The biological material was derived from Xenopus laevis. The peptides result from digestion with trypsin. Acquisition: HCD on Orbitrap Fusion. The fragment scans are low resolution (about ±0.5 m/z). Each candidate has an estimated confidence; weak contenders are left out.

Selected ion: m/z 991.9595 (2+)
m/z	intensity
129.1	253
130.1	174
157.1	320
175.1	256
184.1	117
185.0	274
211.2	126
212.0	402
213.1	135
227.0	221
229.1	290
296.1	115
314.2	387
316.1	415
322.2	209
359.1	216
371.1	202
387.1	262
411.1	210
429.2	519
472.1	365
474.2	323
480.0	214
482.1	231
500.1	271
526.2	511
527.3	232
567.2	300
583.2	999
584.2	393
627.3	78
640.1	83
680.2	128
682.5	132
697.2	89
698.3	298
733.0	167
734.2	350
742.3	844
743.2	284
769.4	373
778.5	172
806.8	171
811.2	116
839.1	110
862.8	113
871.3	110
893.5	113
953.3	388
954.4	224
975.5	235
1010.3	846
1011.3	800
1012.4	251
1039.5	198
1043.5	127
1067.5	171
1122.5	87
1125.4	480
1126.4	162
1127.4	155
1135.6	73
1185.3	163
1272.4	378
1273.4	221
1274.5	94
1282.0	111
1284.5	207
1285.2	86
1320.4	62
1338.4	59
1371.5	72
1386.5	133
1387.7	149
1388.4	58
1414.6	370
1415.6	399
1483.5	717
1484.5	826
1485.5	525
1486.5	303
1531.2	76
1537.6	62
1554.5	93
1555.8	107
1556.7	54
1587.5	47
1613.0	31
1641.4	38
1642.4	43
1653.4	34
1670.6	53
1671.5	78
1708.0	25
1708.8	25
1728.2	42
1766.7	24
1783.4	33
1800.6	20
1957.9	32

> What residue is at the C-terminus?
That is lysine (K).

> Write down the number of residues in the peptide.
Residues: 20.

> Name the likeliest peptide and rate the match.
LAEDAPNFDGPSADGPPGQK [0.99]

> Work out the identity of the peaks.
129.1 (y_1-H2O), 157.1 (a_2), 185.0 (b_2), 296.1 (b_3-H2O), 314.2 (b_3), 411.1 (b_4-H2O or y_4-H2O), 429.2 (y_4 or b_4), 472.1 (a_5), 482.1 (b_5-H2O), 500.1 (b_5), 526.2 (y_5), 527.3 (y_5 M+1), 583.2 (y_6), 584.2 (y_6 M+1), 680.2 (y_7-H2O), 698.3 (y_7), 742.3 (y_15 2+), 769.4 (y_8), 953.3 (y_10), 954.4 (y_10 M+1), 1010.3 (y_11), 1125.4 (y_12), 1126.4 (y_12 M+1), 1272.4 (y_13), 1273.4 (y_13 M+1), 1386.5 (y_14), 1483.5 (y_15), 1484.5 (y_15 M+1), 1554.5 (b_16 or y_16), 1708.8 (b_18)

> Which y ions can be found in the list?
y5, y6, y7, y8, y10, y11, y12, y13, y14 and y15.

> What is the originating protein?
Eukaryotic translation initiation factor 4 gamma 2 (XELAEV_18021771mg, A0A974HML4), residues 247 to 266 (not unique: other genes encoding it, 1).

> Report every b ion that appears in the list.
b2, b3, b5 and b18.